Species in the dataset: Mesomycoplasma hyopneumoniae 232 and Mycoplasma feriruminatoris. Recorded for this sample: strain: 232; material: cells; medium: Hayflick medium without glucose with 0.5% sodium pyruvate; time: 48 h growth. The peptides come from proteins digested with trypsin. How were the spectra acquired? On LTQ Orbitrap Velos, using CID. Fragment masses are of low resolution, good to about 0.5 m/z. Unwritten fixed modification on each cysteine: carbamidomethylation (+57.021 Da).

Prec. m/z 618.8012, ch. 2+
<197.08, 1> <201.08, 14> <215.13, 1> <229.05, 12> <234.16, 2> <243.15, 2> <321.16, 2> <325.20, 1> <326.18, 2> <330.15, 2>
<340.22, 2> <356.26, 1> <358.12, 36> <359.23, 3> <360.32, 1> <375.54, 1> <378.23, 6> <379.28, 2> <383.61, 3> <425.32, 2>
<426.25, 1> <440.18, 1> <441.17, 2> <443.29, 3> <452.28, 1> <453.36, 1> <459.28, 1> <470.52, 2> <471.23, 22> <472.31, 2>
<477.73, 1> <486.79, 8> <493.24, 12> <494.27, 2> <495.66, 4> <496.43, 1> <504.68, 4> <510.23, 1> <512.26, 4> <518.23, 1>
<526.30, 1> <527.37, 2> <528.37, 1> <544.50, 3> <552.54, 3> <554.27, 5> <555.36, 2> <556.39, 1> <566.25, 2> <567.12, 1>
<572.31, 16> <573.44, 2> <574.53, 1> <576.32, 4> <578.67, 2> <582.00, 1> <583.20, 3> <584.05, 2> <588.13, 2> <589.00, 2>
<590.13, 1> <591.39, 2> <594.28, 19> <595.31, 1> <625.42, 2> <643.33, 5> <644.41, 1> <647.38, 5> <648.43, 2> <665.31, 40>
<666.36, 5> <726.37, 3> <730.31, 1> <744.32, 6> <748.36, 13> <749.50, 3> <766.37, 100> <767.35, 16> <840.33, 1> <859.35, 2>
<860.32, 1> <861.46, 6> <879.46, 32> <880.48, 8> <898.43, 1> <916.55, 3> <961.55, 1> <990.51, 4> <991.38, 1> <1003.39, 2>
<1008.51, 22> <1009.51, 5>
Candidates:
#1 DLEITATDGSSK - 0.99
Formula: C50H85N13O23; Calculated mass: 1235.5881 Da; Precursor error: -0.2 ppm; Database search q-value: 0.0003; Protein match: Lipoprotein (mhp378, Q600S6)
Peak assignments:
201.08	a2
229.05	b2
358.12	b3
359.23	b3 isotope
378.23	y4
379.28	y4 isotope
443.29	a4
471.23	b4
472.31	b4 isotope
493.24	y5
494.27	y5 isotope
554.27	b5-H2O
555.36	b5-H2O isotope
572.31	b5
573.44	b5 isotope
576.32	y6-H2O
594.28	y6
595.31	y6 isotope
625.42	b6-H2O
643.33	b6
644.41	b6 isotope
647.38	y7-H2O
648.43	y7-H2O isotope
665.31	y7
666.36	y7 isotope
726.37	b7-H2O
744.32	b7
748.36	y8-H2O
749.50	y8-H2O isotope
766.37	y8
767.35	y8 isotope
861.46	y9-H2O
879.46	y9
880.48	y9 isotope
916.55	b9
990.51	y10-H2O
991.38	y10-H2O isotope
1003.39	b10
1008.51	y10
1009.51	y10 isotope